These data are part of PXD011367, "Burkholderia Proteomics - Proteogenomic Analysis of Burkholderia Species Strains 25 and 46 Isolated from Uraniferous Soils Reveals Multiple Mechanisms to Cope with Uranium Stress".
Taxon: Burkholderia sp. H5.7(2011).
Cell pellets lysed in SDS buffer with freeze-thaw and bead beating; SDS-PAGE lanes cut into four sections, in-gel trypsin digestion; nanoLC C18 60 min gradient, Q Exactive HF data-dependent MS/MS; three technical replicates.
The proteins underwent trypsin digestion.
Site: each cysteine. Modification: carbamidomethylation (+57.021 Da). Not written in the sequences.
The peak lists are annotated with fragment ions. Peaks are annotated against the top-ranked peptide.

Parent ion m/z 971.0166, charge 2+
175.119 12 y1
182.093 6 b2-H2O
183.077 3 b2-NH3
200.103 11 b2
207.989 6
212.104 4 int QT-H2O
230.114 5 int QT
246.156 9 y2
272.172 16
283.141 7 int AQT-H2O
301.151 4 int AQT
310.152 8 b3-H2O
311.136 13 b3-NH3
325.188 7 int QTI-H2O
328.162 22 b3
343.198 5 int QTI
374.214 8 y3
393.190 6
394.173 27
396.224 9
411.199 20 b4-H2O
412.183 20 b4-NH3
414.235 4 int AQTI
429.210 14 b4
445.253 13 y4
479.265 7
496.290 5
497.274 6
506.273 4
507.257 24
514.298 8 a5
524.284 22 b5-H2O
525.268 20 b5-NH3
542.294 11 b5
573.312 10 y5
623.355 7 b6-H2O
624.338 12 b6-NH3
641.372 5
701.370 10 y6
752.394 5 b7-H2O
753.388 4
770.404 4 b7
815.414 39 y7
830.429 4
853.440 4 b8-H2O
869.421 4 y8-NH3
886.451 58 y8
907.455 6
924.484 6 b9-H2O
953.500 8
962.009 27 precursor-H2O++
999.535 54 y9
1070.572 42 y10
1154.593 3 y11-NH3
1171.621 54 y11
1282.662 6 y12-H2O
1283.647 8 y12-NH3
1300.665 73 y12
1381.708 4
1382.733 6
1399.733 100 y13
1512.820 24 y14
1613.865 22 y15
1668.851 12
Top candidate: QAQTIVETALANQQAQAR - confident
PTMs: none
Molecular formula: C80H137N27O29
Calculated mass: 1940.0076 Da
Precursor error: +5.7 ppm
Intensity explained: 84%
Bonds covered: 16 of 17
Observed mass: 1940.019 Da
Residues the ladder does not order: Q1-A2